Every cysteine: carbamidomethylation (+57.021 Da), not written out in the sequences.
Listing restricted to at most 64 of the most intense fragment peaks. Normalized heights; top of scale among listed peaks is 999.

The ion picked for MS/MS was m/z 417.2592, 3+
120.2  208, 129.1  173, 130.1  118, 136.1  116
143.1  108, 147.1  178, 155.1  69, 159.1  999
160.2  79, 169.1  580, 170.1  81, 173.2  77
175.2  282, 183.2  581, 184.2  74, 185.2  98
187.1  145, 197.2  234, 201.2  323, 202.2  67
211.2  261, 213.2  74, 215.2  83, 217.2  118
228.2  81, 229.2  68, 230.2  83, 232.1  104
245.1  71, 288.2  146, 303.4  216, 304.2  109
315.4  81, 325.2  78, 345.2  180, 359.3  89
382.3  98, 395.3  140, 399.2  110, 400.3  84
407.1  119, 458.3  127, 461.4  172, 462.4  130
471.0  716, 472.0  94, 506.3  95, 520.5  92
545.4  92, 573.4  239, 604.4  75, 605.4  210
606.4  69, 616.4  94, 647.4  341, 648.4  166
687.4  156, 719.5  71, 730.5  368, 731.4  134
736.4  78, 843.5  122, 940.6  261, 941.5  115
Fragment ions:
mz,ion
147.1,y1
303.4,y2
545.4,y4
616.4,y5
730.5,y6
843.5,y7
940.6,y8
471.0,y8 2+
211.2,b2
129.1,y1-H2O
687.4,b7-H2O
183.2,a2
520.5,y9 2+ or b5
731.4,y6 M+1
941.5,y8 M+1
Possible identities:
1) IPVPINAELRK | 99%
Mods: none | Monoisotopic mass: 1248.7554 Da | Error: +0.3 ppm | Share of listed intensity explained: 32% | Protein match: TATA-binding protein-associated factor 172 (BTAF1, O14981) | Location: 1258-1268 | Protein's organism: Homo sapiens | Neutral mass: 1248.756 Da | Residues whose order the peaks leave open: I1-P2, E8-L9

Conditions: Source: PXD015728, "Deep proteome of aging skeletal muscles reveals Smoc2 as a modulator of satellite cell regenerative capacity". The sample under study is from Homo sapiens. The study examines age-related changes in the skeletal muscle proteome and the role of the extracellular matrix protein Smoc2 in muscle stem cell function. Peptides were produced with trypsin as the protease. Note that the instrument was Orbitrap Fusion Lumos. The fragment scans are low resolution (about ±0.5 m/z).